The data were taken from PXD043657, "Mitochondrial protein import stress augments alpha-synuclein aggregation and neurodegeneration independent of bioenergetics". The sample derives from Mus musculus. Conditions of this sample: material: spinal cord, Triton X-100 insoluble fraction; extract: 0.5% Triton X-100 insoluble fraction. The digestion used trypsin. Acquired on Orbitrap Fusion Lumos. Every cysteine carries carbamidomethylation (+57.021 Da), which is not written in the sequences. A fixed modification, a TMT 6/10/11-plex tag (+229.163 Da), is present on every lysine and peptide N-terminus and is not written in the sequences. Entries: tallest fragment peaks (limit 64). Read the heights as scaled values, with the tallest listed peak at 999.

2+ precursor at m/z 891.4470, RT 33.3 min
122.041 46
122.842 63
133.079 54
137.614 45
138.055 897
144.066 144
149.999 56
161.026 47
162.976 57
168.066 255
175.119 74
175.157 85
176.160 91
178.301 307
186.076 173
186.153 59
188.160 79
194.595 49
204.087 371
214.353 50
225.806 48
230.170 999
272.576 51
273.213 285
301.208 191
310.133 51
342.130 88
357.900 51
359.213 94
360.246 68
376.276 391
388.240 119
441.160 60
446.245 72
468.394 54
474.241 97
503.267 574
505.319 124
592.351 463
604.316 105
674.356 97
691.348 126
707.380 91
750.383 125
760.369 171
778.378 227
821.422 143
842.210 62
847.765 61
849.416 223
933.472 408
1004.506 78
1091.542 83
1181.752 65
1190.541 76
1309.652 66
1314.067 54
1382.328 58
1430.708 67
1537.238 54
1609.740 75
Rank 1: ASDTSSAPEDSEK
Assignment confidence: 99%
Mods: only the fixed ones | Formula: C67[13C]8H122N16[15N]2O31 | Calculated mass: 1780.8732 Da | Intensity explained: 55% | Source protein: Sodium-dependent phosphate transporter 2 (Slc20a2, Q80UP8) | Protein positions: 404-416 | Taxon: Mus musculus
Identified fragments:
122.041 46 unassigned
122.842 63 unassigned
133.079 54 unassigned
137.614 45 unassigned
138.055 897 unassigned
144.066 144 unassigned
149.999 56 unassigned
161.026 47 unassigned
162.976 57 unassigned
168.066 255 unassigned
175.119 74 unassigned
175.157 85 unassigned
176.160 91 unassigned
178.301 307 unassigned
186.076 173 unassigned
186.153 59 unassigned
188.160 79 unassigned
194.595 49 unassigned
204.087 371 unassigned
214.353 50 unassigned
225.806 48 unassigned
230.170 999 whole tag
272.576 51 unassigned
273.213 285 a(1)
301.208 191 b(1)
310.133 51 unassigned
342.130 88 int PED
357.900 51 unassigned
359.213 94 unassigned
360.246 68 a(2)
376.276 391 y(1)
388.240 119 b(2)
441.160 60 unassigned
446.245 72 unassigned
468.394 54 unassigned
474.241 97 unassigned
503.267 574 b(3)
505.319 124 y(2)
592.351 463 y(3)
604.316 105 b(4)
674.356 97 unassigned
691.348 126 b(5)
707.380 91 y(4)
750.383 125 a(6)
760.369 171 b(6)-18
778.378 227 b(6)
821.422 143 a(7)
842.210 62 unassigned
847.765 61 unassigned
849.416 223 b(7)
933.472 408 y(6)
1004.506 78 y(7)
1091.542 83 y(8)
1181.752 65 unassigned
1190.541 76 b(10)
1309.652 66 unassigned
1314.067 54 unassigned
1382.328 58 unassigned
1430.708 67 unassigned
1537.238 54 unassigned
1609.740 75 unassigned